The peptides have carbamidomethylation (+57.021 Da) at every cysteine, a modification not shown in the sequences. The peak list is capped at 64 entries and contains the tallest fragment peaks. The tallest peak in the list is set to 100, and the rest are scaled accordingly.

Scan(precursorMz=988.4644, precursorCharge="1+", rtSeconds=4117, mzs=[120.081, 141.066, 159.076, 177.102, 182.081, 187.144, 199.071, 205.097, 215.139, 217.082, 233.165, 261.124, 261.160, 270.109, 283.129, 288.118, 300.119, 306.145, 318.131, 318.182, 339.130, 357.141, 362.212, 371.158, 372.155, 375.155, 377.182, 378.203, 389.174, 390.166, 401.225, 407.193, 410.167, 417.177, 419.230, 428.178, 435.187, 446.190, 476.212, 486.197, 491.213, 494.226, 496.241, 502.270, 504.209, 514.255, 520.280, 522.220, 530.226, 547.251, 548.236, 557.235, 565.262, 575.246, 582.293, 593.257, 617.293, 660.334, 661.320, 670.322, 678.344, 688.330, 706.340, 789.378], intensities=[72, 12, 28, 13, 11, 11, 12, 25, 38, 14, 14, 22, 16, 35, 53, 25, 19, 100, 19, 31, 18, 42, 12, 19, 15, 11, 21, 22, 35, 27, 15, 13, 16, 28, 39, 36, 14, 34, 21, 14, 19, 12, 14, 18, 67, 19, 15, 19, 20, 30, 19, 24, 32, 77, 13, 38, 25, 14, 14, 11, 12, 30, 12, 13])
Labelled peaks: 182.081 -> y1; 283.129 -> y2; 159.076 -> b2; 288.118 -> b3; 446.190 -> b5; 593.257 -> b6; 706.340 -> b7; 378.203 -> y3-H2O; 582.293 -> y5-H2O; 371.158 -> b4-H2O; 428.178 -> b5-H2O; 575.246 -> b6-H2O; 688.330 -> b7-H2O; 789.378 -> b8-H2O; 565.262 -> a6; 678.344 -> a7; 300.119 -> SET-H2O internal; 306.145 -> TGF internal; 318.131 -> SET internal; 318.182 -> GFL internal; 419.230 -> TGFL internal; 435.187 -> ETGF internal; 120.081 -> imm. F
Likeliest peptide: ASETGFLTY
Confidence in the match: 0.99
Elemental formula: C45H65N9O16 | Calculated mass: 987.4549 Da | Precursor error: +2.2 ppm | Bonds covered: 6 of 8 | Precursor neutral mass: 987.457 Da

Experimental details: Organism: Homo sapiens. The samples were not digested with a protease. Precursors were fragmented using HCD; instrument: Orbitrap Exploris 480.